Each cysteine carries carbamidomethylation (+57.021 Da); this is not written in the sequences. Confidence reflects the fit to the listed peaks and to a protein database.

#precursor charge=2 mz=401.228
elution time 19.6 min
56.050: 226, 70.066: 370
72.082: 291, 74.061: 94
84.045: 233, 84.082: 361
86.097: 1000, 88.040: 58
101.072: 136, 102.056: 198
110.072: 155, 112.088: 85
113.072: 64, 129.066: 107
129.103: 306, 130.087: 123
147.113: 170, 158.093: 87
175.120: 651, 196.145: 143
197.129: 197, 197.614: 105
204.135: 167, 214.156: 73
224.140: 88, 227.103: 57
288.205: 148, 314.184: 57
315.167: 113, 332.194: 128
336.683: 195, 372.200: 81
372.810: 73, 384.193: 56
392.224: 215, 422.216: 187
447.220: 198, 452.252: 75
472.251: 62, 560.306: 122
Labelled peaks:
mz,ion
147.11,y1+ +K
204.14,y2+ +G
332.19,y3+ +Q
447.22,y4+ +D
560.31,y5+ +I
129.10,y1-H2O+
130.09,y1-NH3+
314.18,y3-H2O+
315.17,y3-NH3+
224.14,b2-H2O+
452.25,b4-H2O+
101.07,a1+
214.16,a2+
392.22,parent-H2O++
84.05,imm. Q-NH3
84.08,imm. K-NH3
86.10,imm. L/I
88.04,imm. D
Proposed peptide: QLIDQGK [firm]
Calculated monoisotopic mass: 800.4392 Da | Share of listed intensity explained: 50% | Cleavages seen: 5 of 6 | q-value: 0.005 | From protein: Phosphopentomutase (PGM2, Q96G03) | Location: 411-417 | Protein's organism: Homo sapiens | Measured neutral mass: 800.441 Da

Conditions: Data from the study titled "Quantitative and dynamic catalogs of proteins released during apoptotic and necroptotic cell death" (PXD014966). The sample was prepared from Homo sapiens. Experimental condition: time: 7 h; method: label-free. Enzyme used for proteolysis: trypsin. Fragmentation mode: HCD.